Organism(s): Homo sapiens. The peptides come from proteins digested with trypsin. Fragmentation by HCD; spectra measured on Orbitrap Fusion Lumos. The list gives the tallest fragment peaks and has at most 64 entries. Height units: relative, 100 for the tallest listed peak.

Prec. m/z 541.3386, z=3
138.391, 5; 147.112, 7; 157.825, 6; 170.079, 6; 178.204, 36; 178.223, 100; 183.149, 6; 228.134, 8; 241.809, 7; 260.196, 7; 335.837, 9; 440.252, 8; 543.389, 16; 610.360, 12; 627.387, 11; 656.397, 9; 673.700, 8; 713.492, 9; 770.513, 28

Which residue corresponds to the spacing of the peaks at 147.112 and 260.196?
The gap equals 113.084 and corresponds to leucine or isoleucine (L/I), which has a residue mass of 113.084.

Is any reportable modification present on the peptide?
Yes, this peptide has a diglycine remnant of ubiquitin on K7.

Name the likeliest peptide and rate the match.
TPLQVAK[GG]GGLGLILK
Match confidence: 99%
Lower-ranked matches: none close

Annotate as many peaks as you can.
y1 147.112
y2 260.196
y5 543.389
y7 713.492
y8 770.513
b4 440.252
b6 610.360
int GGL 228.134

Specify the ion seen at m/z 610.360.
The peak at m/z 610.360 belongs to b6, i.e. the first 6 residues (TPLQVA), charge 1+.

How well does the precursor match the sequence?
Against the calculated m/z of 541.3382, the error is +0.8 ppm.

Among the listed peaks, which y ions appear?
y1, y2, y5, y7 and y8.